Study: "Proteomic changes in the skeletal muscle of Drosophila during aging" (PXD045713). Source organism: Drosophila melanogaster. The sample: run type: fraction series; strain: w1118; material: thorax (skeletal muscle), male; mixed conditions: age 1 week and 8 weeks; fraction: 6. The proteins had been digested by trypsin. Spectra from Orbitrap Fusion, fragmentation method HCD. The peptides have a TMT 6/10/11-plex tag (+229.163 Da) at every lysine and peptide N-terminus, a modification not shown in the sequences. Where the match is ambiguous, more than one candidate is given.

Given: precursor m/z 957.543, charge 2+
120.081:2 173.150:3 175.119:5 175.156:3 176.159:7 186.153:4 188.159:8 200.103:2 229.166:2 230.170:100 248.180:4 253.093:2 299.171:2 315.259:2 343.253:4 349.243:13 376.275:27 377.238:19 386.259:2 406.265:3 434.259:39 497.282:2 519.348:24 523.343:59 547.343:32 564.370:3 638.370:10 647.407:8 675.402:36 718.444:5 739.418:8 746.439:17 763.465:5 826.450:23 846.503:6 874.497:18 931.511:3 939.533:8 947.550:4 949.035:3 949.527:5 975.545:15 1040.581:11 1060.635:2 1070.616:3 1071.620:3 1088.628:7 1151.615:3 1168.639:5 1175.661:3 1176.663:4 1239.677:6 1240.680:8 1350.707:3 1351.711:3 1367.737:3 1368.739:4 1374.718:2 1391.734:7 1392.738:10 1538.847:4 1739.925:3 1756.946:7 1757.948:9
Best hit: FGIQAQTISTDFK 99%
Modifications: only the fixed ones
Chemical formula: C82[13C]8H142N18[15N]2O25
Theoretical neutral mass: 1913.0664 Da
Share of listed intensity explained: 86%
Cleavages seen: 12 of 12
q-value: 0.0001
Protein match: Proteasome subunit beta type-3 (Prosbeta3, Q9XYN7)
Residues: 28-40
Organism: Drosophila melanogaster
Order not fixed by the main ion series: none
Interpreted peaks: 120.081 -> imm. F, 200.103 -> QA internal, 230.170 -> whole tag, 299.171 -> GIQ internal, 349.243 -> a1, 376.275 -> y1, 377.238 -> b1, 406.265 -> a2, 434.259 -> b2, 519.348 -> a3, 523.343 -> y2, 547.343 -> b3, 638.370 -> y3, 647.407 -> a4, 675.402 -> b4, 718.444 -> a5, 739.418 -> y4, 746.439 -> b5, 826.450 -> y5, 846.503 -> a6, 874.497 -> b6, 939.533 -> y6, 947.550 -> a7, 975.545 -> b7, 1040.581 -> y7, 1060.635 -> a8, 1070.616 -> b8-H2O, 1071.620 -> b8-H2O isotope, 1088.628 -> b8, 1151.615 -> y8-NH3, 1168.639 -> y8, 1175.661 -> b9, 1176.663 -> b9 isotope, 1239.677 -> y9, 1240.680 -> y9 isotope, 1350.707 -> y10-NH3, 1351.711 -> y10-NH3 isotope, 1367.737 -> y10, 1368.739 -> y10 isotope, 1374.718 -> b11-NH3, 1391.734 -> b11, 1392.738 -> b11 isotope